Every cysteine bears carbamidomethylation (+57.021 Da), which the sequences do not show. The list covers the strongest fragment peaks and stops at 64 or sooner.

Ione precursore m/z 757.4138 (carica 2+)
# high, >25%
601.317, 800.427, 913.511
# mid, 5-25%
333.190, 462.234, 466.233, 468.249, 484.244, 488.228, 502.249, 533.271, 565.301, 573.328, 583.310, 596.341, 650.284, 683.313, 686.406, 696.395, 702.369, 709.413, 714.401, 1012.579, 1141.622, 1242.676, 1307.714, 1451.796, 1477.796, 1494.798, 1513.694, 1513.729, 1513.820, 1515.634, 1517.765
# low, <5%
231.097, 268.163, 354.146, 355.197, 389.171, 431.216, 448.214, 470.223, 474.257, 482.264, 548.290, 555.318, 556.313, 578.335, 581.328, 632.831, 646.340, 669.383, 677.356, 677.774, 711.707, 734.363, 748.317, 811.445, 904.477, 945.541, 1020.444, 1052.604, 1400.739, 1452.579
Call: IGTTEVIPGLAEKW
Probability: 99%
Chemical formula: C70H112N16O21
Theoretical neutral mass: 1512.8188 Da
Precursor error: -3.8 ppm
Intensity explained: 63%
Specificity: one end was not made by the enzyme
Residues the ladder does not order: G2-T3, P8-L10, K13-W14
Fragment assignments:
| m/z | ion |
|---|---|
| 333.190 | y2 |
| 462.234 | y3 |
| 533.271 | y4 |
| 800.427 | y7 |
| 913.511 | y8 |
| 1012.579 | y9 |
| 1141.622 | y10 |
| 1242.676 | y11 |
| 1400.739 | y13 |
| 502.249 | b5 |
| 601.317 | b6 |
| 714.401 | b7 |
| 1052.604 | b11 |
| 355.197 | b4-H2O |
| 484.244 | b5-H2O |
| 583.310 | b6-H2O |
| 696.395 | b7-H2O |
| 474.257 | a5 |
| 686.406 | a7 |
| 1513.820 | precursor |
| 231.097 | int(TE) |
| 268.163 | int(IPG) |
| 596.341 | int(PGLAEK) |

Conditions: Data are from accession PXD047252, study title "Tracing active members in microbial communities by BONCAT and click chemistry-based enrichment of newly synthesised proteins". The study covers Saccharomyces cerevisiae and Escherichia coli str. K-12 substr. W3110. Experimental condition: extract: newly synthesised protein eluate (amino acid-blocked streptavidin beads). Enzyme used for proteolysis: trypsin. What were the spectra measured on? Bruker Daltonics timsTOF series.